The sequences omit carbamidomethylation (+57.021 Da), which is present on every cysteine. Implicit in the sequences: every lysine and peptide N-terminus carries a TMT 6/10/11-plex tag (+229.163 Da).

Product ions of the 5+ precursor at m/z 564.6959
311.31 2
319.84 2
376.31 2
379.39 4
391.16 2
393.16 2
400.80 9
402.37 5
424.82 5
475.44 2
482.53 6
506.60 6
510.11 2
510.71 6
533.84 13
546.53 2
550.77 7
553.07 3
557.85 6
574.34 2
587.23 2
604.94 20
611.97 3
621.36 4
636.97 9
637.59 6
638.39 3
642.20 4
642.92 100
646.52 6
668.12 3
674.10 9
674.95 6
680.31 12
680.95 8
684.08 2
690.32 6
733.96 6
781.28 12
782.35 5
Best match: YLDCINNVAHVGHCHPEVVK
Posterior probability: 99%
Elemental formula: C118[13C]8H197N33[15N]2O34S2
Calculated monoisotopic mass: 2818.4413 Da
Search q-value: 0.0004
Protein match: Ethanolamine-phosphate phospho-lyase (Etnppl, Q8BWU8)
Protein positions: 49-68
Observed mass: 2818.443 Da
Order taken from the database: L2-D3, N7-V8, A9-H15, P16-E17
Assignments: y1 at 376.31; b1 at 393.16; y5(2+) at 400.80; y2 at 475.44; y12(3+) at 533.84; y3 at 574.34; y14(3+) at 604.94; b3 at 621.36; y15(3+) at 642.92; b15(3+) at 674.10; b4 at 781.28; b4 isotope at 782.35

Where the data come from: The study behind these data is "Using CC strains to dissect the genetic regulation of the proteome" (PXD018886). Sample origin: Mus musculus. Sample details: material: liver; strain: Collaborative Cross inbred strains (mixed); mixed: 10 Collaborative Cross mice of both sexes plus pooled reference channel. Proteolytic enzyme: trypsin. Spectra from Orbitrap Fusion Lumos, fragmentation method CID. Low-resolution MS/MS; allow 0.5 m/z on fragment masses.